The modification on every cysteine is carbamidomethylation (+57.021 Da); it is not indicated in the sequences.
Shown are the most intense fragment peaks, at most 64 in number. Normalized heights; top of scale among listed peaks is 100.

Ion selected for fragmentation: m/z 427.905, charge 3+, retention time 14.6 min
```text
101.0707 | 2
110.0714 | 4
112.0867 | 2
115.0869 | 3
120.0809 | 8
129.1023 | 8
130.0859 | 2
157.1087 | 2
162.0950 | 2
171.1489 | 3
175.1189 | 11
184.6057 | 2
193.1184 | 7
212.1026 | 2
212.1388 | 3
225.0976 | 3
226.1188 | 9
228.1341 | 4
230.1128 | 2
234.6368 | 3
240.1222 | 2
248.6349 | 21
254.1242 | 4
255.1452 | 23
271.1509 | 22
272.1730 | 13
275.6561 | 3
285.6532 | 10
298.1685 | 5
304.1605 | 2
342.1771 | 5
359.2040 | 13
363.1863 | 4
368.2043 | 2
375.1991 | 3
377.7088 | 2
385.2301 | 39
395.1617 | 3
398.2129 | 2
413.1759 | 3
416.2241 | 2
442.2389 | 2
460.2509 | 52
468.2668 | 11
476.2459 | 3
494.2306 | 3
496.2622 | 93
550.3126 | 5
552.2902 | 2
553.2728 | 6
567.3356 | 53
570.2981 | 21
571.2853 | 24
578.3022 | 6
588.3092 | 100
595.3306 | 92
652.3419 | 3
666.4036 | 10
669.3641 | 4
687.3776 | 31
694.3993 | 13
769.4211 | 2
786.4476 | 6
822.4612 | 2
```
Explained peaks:
m/z 175.1189: y1 +R
m/z 272.1730: y2 +P
m/z 359.2040: y3 +S
m/z 460.2509: y4 +T
m/z 588.3092: y5 +Q
m/z 687.3776: y6 +V
m/z 786.4476: y7 +V
m/z 271.1509: b2 +RN
m/z 368.2043: b3 +P
m/z 184.6057: b3(2+)
m/z 496.2622: b4 +Q
m/z 248.6349: b4(2+)
m/z 595.3306: b5 +V
m/z 298.1685: b5(2+)
m/z 694.3993: b6 +V
m/z 822.4612: b7 +Q
m/z 157.1087: y1-H2O
m/z 255.1452: y2-NH3
m/z 342.1771: y3-NH3
m/z 442.2389: y4-H2O
m/z 570.2981: y5-H2O
m/z 571.2853: y5-NH3
m/z 285.6532: y5-H2O(2+)
m/z 669.3641: y6-H2O
m/z 769.4211: y7-NH3
m/z 254.1242: b2-NH3
m/z 240.1222: b4-NH3(2+)
m/z 578.3022: b5-NH3
m/z 468.2668: a4
m/z 567.3356: a5
m/z 666.4036: a6
m/z 212.1026: int NP
m/z 226.1188: int PQ
m/z 228.1341: int QV
m/z 230.1128: int QT
m/z 101.0707: imm Q
m/z 112.0867: imm R-NH3
Best candidate: RNPQVVQTSPR
Probability correct: 99%
Elemental formula: C53H92N20O17
Monoisotopic mass: 1280.6949 Da
Explained intensity: 84%
Bonds covered: 9 of 10
Measured neutral mass: 1280.693 Da
Residues whose order the peaks leave open: R1-N2

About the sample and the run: Sample details: run type: standard. Fragmentation technique: HCD. The sample consists of synthetic peptides.